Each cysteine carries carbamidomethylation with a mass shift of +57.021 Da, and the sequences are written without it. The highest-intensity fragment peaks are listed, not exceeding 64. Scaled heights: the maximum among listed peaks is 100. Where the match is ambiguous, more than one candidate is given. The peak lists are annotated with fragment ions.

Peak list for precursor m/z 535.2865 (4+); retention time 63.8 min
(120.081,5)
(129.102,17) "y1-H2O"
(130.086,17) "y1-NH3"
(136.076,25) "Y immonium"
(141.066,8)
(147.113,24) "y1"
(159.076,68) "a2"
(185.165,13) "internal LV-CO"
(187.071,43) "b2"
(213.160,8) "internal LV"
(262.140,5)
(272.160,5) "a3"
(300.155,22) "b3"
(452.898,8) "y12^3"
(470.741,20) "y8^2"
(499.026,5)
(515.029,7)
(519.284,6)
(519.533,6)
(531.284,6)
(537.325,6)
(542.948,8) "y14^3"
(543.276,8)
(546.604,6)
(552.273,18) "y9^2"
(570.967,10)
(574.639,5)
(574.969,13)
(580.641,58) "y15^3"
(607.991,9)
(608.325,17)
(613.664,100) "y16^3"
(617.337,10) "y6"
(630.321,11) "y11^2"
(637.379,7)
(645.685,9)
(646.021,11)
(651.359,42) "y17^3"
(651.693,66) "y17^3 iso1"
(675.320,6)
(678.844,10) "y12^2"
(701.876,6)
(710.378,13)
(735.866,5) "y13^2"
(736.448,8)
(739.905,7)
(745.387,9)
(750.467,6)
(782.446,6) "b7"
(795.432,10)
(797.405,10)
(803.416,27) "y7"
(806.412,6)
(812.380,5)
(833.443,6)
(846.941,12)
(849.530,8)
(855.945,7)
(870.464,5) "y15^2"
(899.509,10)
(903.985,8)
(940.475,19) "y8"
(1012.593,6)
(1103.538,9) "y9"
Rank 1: DALVLRNPGVYHWRAGGEK (0.99)
Modifications: none
Molecular formula: C96H148N30O26
Precursor mass error: -0.6 ppm
Matched intensity: 69%
Protein: glutamate synthase (NADH) (LOC113502498, A0A7E5WIC2)
Protein positions: 803-821
Taxon: Trichoplusia ni
Order taken from the database: D1-A2, G9-V10, R14-E18

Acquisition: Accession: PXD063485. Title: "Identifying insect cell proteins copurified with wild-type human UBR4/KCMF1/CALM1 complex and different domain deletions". Sample source (organism): Trichoplusia ni. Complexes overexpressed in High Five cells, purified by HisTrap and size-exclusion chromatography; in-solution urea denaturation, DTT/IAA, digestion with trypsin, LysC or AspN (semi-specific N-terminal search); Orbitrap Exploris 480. Conditions of this sample: strain: High Five cells; material: purified recombinant human UBR4/KCMF1/CALM1 complex with copurified insect proteins; extract: HisTrap affinity and size-exclusion purification. Proteolytic enzyme: trypsin. Spectra were acquired by HCD fragmentation; the instrument was Orbitrap Exploris 480.